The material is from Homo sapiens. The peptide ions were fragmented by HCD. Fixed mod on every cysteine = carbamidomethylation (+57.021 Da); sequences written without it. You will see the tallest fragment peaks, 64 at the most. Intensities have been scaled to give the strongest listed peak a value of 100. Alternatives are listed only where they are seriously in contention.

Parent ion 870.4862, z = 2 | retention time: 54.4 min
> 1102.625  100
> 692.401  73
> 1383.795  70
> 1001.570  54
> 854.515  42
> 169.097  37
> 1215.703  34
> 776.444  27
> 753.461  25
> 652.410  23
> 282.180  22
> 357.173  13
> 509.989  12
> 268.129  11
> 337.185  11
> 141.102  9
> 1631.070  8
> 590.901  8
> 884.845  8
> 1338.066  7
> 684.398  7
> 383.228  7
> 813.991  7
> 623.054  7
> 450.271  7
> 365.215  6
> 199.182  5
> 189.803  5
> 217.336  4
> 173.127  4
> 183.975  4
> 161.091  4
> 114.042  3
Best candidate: TSPAPAITFTTPLGPIR
Est. probability: 0.99
Runners-up: none found
Error: -2.3 ppm; Matched intensity: 87%; Backbone bonds with an ion: 8 of 16; Species: Homo sapiens; Measured neutral mass: 1738.958 Da; Order taken from the database: T1-S2, P3-A4, P5-A6, P12-R17
Peak assignments:
1102.625	y10
692.401	y13²⁺
1383.795	y13
1001.570	y9
854.515	y8
169.097	internal PA
1215.703	y11
776.444	y15²⁺
753.461	y7
652.410	y6
282.180	internal PAI
357.173	b4
268.129	b3-H2O
337.185	internal PAPA
141.102	internal PA-CO
383.228	internal PAIT
450.271	internal PAPAI
365.215	internal PLGP
161.091	a2